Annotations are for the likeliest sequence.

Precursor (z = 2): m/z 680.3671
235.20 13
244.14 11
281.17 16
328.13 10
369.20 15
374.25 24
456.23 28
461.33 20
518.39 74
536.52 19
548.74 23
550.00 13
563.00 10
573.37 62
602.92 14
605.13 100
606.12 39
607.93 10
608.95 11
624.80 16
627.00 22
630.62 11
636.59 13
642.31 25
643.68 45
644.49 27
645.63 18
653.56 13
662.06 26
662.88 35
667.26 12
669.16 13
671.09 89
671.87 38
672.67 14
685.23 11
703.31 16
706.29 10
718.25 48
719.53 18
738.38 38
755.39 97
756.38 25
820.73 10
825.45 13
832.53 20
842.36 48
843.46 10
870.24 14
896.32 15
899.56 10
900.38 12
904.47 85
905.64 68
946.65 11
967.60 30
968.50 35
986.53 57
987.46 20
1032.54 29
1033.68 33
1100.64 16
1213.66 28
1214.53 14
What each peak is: y(3) +NLK (374.25), y(4) +S (461.33), y(5) +G (518.39), y(6) +S (605.13), y(7) +L (718.25), y(8) +W (904.47), y(9) +Q (1032.54), y(10)^2+ +I (573.37), b(3) +DVI (328.13), b(4) +Q (456.23), b(5) +W (642.31), b(6) +L (755.39), b(7) +S (842.36), b(8) +G (899.56), b(9) +S (986.53), b(10) +N (1100.64), b(11) +L (1213.66), b(6)-NH3 (738.38), b(7)-NH3 (825.45), b(9)-H2O (968.50), precursor-H2O^2+ (671.09), y(6) isotope (606.12), b(6) isotope (756.38), b(7) isotope (843.46), b(9) isotope (987.46), b(11) isotope (1214.53)
Peptide matches:
* DVIQWLSGSNLK, 99%
Modified residues: none
Species: Ceratopteris richardii
Residues the ladder does not order: D1-V2

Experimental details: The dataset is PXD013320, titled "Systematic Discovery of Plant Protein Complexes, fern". Species sampled: Ceratopteris richardii. Sample conditions: run type: fraction series; material: frond extract; extract: native extract, size exclusion chromatography. Digestion protease: trypsin. These spectra were measured on Orbitrap Fusion. Fragment tolerance: 0.5 m/z.